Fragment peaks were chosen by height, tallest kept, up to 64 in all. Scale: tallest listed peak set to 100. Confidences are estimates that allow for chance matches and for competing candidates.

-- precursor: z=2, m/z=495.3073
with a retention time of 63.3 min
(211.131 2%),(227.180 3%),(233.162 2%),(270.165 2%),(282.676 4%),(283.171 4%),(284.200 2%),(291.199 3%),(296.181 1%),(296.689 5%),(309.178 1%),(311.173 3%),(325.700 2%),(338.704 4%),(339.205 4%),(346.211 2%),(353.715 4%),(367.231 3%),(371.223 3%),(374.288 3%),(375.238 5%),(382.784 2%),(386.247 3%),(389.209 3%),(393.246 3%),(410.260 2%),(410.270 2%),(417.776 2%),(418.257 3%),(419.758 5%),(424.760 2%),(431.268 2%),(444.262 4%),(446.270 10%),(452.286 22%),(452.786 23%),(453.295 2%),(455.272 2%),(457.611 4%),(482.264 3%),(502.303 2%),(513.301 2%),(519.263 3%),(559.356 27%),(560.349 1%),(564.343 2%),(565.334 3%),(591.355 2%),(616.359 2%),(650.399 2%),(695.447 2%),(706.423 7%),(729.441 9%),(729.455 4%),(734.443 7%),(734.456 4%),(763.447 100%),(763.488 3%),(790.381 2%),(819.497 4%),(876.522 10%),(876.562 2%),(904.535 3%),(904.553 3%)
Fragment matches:
y7 763.447
y8 876.522
b4 431.268
b5 559.356
b7 729.455
internal IFGK 446.270
Top candidate: LIFGKLGNK
Confidence: about even
Runners-up: LIGFKLGNK - less likely
Two adjacent residues could be the other way round.
Observed mass: 988.600 Da

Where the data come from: Digestion of the proteins employed trypsin. Spectra from timsTOF Pro.